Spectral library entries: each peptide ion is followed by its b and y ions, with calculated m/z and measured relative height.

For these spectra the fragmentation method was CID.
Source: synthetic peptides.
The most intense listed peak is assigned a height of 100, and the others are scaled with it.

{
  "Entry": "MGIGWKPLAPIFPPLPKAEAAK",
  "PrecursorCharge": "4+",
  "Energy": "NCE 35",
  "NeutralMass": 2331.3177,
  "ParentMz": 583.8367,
  "MZ": [302.153,357.711,460.275,477.765,483.954,511.306,526.292,545.254,553.999,596.698,641.382,658.724,677.731,689.908,714.414,715.426,725.427,734.433,770.402,809.963,827.499,830.495,883.486,924.551,954.523],
  "relInt": [2,1,100,2,7,9,4,7,2,3,6,6,31,39,1,12,3,20,2,1,1,3,2,3,22],
  "ion": ["b3+","y7++","y13+++","b9++","y14+++","y10++","b10++","b5+","y16+++","y17+++","y12++","y18+++","y19+++","y13++","y7+","y20+++","y14++","y21+++","b7+","b15++","y8+","y16++","b8+","y9+","b9+"]
}

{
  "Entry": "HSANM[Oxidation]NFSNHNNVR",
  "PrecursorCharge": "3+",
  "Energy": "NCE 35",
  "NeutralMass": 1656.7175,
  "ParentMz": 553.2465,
  "MZ": [175.119,225.098,320.170,336.132,377.191,388.230,410.178,420.707,453.182,494.241,502.273,578.733,624.781,635.755,639.332,671.257,681.802,692.776,717.321,742.310,753.375,760.837,818.325,840.407,905.357,987.476,1019.400],
  "relInt": [2,14,9,2,7,7,12,9,2,12,28,5,5,5,16,14,16,7,70,12,26,100,2,26,2,2,5],
  "ion": ["y1+","b2+","y5++","b6++","y6++","y3+","b4+","y7++","b8++","y8++","y4+","b10++","y10++","b11++","y5+","b6+","y11++","b12++","y12++","b13++","y6+","y13++","b7+","y7+","b8+","y8+","b9+"]
}

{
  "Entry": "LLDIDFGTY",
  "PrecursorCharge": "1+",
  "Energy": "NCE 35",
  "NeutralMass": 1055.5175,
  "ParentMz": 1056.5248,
  "MZ": [340.150,342.202,455.286,487.219,570.313,602.246,715.330,717.382,774.403,830.357,875.451],
  "relInt": [1,6,3,4,28,12,7,53,26,8,100],
  "ion": ["y3+","b3+","b4+","y4+","b5+","y5+","y6+","b6+","b7+","y7+","b8+"]
}

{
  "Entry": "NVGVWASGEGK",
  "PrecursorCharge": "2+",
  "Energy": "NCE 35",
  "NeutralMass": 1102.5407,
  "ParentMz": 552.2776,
  "MZ": [204.134,214.119,271.140,370.208,390.198,477.230,495.256,627.325,714.357,734.347,833.415,890.437,900.421],
  "relInt": [3,22,14,22,5,9,12,4,3,67,6,100,5],
  "ion": ["y2+","b2+","b3+","b4+","y4+","y5+","y10++","b6+","b7+","y7+","y8+","y9+","b9+"]
}

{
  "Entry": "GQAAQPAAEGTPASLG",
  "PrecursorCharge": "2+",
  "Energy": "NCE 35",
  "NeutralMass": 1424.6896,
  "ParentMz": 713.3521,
  "MZ": [257.124,276.155,328.162,444.245,456.220,545.293,553.273,602.314,624.310,695.347,731.357,802.394,824.390,873.431,881.411,970.484,982.459,1098.543,1150.549,1169.580,1237.581],
  "relInt": [3,2,8,26,40,5,1,15,8,68,49,8,22,1,6,100,33,14,10,3,8],
  "ion": ["b3+","y3+","b4+","y5+","b5+","y6+","b6+","y7+","b7+","b8+","y8+","y9+","b9+","y10+","b10+","y11+","b11+","y12+","b13+","y13+","b14+"]
}

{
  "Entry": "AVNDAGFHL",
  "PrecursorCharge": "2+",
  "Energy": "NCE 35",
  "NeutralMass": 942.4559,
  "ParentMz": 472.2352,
  "MZ": [171.113,269.161,285.156,387.182,400.183,406.688,416.229,436.717,528.241,544.288,659.315,675.310,773.358,812.369],
  "relInt": [23,11,6,23,11,11,6,7,2,17,17,2,100,5],
  "ion": ["b2+","y2+","b3+","y7++","b4+","b8++","y3+","y8++","b6+","y5+","y6+","b7+","y7+","b8+"]
}

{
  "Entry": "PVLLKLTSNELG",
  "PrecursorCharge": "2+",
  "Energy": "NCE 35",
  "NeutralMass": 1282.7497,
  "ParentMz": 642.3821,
  "MZ": [189.123,197.128,310.213,318.166,423.297,426.781,432.209,483.803,519.241,544.322,548.324,551.392,593.856,604.866,620.289,664.476,733.373,765.523,852.555,861.468,966.598,974.552,1087.636,1095.641,1186.704],
  "relInt": [2,5,10,2,13,2,3,3,10,2,51,8,2,100,13,12,6,29,6,11,6,9,21,23,1],
  "ion": ["y2+","b2+","b3+","y3+","b4+","b8++","y4+","b9++","y5+","y10++","b10++","b5+","y11++","b11++","y6+","b6+","y7+","b7+","b8+","y8+","b9+","y9+","y10+","b10+","y11+"]
}

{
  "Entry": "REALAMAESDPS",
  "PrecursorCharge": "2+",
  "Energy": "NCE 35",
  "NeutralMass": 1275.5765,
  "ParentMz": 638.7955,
  "MZ": [203.103,318.130,357.188,372.197,405.162,436.718,470.272,480.234,534.204,537.748,541.309,586.274,605.241,672.350,736.282,743.387,807.319,872.429,920.403,959.461,1074.488],
  "relInt": [27,4,3,2,4,4,8,1,40,9,13,26,19,27,8,23,5,19,2,10,100],
  "ion": ["y2+","y3+","b3+","b7++","y4+","b8++","b4+","b9++","y5+","b10++","b5+","b11++","y6+","b6+","y7+","b7+","y8+","b8+","y9+","b9+","b10+"]
}

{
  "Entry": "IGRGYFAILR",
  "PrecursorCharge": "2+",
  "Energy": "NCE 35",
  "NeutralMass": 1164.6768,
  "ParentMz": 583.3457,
  "MZ": [171.113,175.119,288.203,310.200,327.214,383.206,384.235,391.732,401.287,439.748,472.324,498.293,526.804,547.299,619.393,694.367,765.404,782.456,839.477,878.488,991.572],
  "relInt": [1,26,9,6,25,3,7,1,8,2,18,12,5,7,27,8,53,15,100,84,83],
  "ion": ["b2+","y1+","y2+","y5++","b3+","b7++","b4+","y6++","y3+","b8++","y4+","y8++","y9++","b5+","y5+","b6+","b7+","y6+","y7+","b8+","b9+"]
}

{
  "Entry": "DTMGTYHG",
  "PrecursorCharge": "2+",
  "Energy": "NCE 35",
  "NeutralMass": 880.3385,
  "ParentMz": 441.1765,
  "MZ": [213.098,217.082,267.619,333.139,348.122,376.162,383.663,403.661,405.144,477.209,506.192,534.231,665.271],
  "relInt": [2,37,2,23,11,16,5,7,9,11,21,100,84],
  "ion": ["y2+","b2+","y5++","y6++","b3+","y3+","y7++","b7++","b4+","y4+","b5+","y5+","y6+"]
}

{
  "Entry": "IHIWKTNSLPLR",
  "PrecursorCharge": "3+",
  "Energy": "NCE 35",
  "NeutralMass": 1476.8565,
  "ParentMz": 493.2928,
  "MZ": [251.150,364.234,385.256,390.232,447.253,464.782,498.340,547.311,550.314,557.822,585.372,614.364,678.409,682.893,699.415,800.462,928.557],
  "relInt": [25,9,16,1,1,6,3,2,2,29,6,100,2,3,5,9,3],
  "ion": ["b2+","b3+","y3+","b6++","b7++","y8++","y4+","b9++","b4+","y9++","y5+","y10++","b5+","y11++","y6+","y7+","y8+"]
}

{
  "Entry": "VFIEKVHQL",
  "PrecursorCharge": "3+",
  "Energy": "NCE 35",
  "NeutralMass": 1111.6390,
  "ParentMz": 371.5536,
  "MZ": [247.144,260.160,360.228,433.758,491.279,507.293,624.383],
  "relInt": [12,1,1,100,1,47,1],
  "ion": ["b2+","y2+","b3+","y7++","b8++","y8++","y5+"]
}